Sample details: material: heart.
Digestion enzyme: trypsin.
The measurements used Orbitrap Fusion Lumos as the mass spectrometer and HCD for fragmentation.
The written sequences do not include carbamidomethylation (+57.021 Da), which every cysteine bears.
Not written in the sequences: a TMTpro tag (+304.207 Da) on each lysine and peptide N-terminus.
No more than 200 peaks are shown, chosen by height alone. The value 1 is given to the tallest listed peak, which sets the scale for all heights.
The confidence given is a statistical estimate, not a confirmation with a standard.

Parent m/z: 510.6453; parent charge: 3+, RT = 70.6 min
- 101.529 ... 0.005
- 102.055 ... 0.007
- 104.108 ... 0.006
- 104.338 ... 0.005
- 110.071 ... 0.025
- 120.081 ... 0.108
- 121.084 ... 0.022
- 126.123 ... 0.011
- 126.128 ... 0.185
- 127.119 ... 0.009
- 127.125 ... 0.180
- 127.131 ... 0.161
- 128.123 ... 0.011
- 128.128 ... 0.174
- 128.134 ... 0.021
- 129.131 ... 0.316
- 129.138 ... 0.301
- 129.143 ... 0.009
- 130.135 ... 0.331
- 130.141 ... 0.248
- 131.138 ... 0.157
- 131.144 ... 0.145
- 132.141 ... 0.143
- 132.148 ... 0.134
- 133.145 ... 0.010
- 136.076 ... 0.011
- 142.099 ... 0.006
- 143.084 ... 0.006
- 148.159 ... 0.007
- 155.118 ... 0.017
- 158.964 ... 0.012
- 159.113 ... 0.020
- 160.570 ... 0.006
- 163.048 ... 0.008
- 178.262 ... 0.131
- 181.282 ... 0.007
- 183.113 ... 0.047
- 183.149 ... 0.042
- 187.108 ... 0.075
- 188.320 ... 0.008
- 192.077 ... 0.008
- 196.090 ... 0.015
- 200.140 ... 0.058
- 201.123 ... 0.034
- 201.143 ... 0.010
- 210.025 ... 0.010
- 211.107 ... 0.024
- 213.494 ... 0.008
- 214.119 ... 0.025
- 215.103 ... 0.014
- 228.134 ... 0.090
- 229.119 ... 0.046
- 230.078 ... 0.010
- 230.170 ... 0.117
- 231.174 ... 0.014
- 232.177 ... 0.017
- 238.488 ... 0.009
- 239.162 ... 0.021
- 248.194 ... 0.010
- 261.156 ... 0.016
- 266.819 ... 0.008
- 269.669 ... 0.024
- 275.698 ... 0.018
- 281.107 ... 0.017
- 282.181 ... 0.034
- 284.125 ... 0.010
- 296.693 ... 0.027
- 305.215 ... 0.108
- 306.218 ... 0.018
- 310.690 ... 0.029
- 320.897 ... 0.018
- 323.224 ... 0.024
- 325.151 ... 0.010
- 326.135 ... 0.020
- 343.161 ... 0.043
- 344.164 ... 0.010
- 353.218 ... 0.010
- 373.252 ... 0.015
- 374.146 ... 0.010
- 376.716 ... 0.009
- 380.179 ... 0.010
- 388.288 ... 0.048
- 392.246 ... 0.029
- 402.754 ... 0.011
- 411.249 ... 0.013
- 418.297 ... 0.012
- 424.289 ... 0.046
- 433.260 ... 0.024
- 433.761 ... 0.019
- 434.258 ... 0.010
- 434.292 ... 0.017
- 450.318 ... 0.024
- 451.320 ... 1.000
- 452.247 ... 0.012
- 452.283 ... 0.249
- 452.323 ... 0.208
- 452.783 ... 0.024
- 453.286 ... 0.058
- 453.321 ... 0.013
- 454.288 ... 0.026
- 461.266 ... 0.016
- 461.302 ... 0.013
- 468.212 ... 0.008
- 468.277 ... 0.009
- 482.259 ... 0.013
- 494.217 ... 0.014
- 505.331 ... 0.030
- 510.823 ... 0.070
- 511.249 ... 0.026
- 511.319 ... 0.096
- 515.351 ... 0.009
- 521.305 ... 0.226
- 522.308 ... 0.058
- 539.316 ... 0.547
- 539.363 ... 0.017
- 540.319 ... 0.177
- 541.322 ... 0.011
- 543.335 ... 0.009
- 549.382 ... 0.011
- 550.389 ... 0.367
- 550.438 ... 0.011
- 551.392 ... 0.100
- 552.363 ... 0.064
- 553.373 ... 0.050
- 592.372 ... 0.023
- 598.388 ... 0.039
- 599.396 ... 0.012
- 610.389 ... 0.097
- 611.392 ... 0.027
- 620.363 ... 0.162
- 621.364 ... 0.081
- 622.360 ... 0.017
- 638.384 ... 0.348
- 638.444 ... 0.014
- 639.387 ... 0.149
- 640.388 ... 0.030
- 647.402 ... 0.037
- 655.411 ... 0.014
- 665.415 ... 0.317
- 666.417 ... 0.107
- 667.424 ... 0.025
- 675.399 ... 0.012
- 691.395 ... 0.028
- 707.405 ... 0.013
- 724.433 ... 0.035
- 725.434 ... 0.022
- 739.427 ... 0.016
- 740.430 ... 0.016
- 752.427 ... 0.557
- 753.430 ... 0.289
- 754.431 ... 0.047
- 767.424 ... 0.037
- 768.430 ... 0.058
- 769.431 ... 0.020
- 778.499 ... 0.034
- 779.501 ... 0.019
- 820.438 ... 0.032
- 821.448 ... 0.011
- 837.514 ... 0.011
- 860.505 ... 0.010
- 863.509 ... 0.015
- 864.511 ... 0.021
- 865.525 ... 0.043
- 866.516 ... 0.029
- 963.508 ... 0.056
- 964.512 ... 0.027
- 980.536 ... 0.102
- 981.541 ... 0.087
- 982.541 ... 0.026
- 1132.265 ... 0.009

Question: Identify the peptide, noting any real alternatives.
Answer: FSVNLDVK
How sure: secure, 99%

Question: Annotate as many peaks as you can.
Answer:
y1	451.320
b4	752.427
b2	539.316
y2	550.389
b3	638.384
reporter ion	130.135
y3	665.415
reporter ion	129.131
reporter ion	129.138
b4 iso1	753.430
b1	452.283
reporter ion	130.141
b2-H2O	521.305
y1 iso1	452.323
reporter ion	126.128
reporter ion	127.125
b2 iso1	540.319
reporter ion	128.128
reporter ion	127.131
reporter ion	131.138
b3 iso1	639.387
reporter ion	131.144
reporter ion	132.141
reporter ion	132.148
intact tag	305.215
F immonium	120.081
y3 iso1	666.417
b6	980.536
y2 iso1	551.392
a3	610.389
internal NL	228.134
b6 iso1	981.541
internal SV	187.108
internal NL-CO	200.140
b1 iso1	453.286
b2-H2O iso1	522.308
b6-NH3	963.508
b4 iso2	754.431
internal LD	229.119
a1	424.289
internal NLD	343.161
y3-H2O	647.402
a4	724.433
y4	778.499
internal LD-CO	201.123
b3 iso2	640.388
a3 iso1	611.392
b6-NH3 iso1	964.512
b1 iso2	454.288
b6 iso2	982.541
internal VN	214.119
y3 iso2	667.424
a4 iso1	725.434
F immonium iso1	121.084
reporter ion	128.134
internal SV-CO	159.113
y4 iso1	779.501
intact tag iso1	306.218
y2^2	275.698
y1-NH3	434.292
internal DV	215.103
b2 iso2	541.322
reporter ion	126.123
reporter ion	128.123
internal NL-CO iso1	201.143
internal NLD iso1	344.164
reporter ion	133.145
reporter ion	127.119
reporter ion	129.143

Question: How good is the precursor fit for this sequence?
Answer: m/z (calc) = 510.6443; error = +2.0 ppm.

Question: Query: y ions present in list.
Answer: y1, y2, y3 and y4.

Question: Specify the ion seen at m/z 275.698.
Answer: Peak at m/z 275.698, assigned y2^2: the last 2 residues (VK), charge 2+.